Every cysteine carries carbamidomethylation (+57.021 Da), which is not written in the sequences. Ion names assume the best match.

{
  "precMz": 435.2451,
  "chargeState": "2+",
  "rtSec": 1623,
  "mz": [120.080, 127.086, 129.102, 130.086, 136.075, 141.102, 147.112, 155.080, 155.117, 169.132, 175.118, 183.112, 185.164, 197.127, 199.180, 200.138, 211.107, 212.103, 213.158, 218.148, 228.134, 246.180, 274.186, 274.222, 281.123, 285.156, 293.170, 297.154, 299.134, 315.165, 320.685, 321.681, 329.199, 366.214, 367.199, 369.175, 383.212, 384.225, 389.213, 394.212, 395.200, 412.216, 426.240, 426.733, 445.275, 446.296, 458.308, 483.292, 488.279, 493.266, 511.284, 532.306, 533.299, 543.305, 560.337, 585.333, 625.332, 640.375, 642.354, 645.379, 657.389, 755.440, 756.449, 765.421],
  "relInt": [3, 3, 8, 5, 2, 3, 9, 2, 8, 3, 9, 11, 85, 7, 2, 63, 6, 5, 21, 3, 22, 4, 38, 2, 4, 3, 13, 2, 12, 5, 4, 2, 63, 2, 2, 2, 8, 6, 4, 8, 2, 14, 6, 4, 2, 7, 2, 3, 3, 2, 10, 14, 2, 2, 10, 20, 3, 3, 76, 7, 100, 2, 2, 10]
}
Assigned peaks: y6 642.35, a2 200.14, y2 274.19, b2 228.13, y5 585.33, y5^2 293.17, y1 175.12, p-H2O^2 426.24, b2-NH3 211.11, y3 389.21, p-NH3^2 426.73, b3 285.16, y6-NH3 625.33, y4 488.28, int(GPVD) 369.18, y6^2 321.68, y7 755.44
Rank 1: NLGPVDVR (prob. 99%)
Mods: none
Molecular formula: C37H64N12O12
Calculated mass: 868.4767 Da
Error: -1.2 ppm
Intensity explained: 36%
Cleavages seen: 7 of 7
Taxon: Caenorhabditis elegans
Observed mass: 868.476 Da
Residues the ladder does not order: none

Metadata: The sample comes from Caenorhabditis elegans. Proteins were subjected to digestion with trypsin. MS instrument: Orbitrap Exploris 480 | fragmentation: HCD.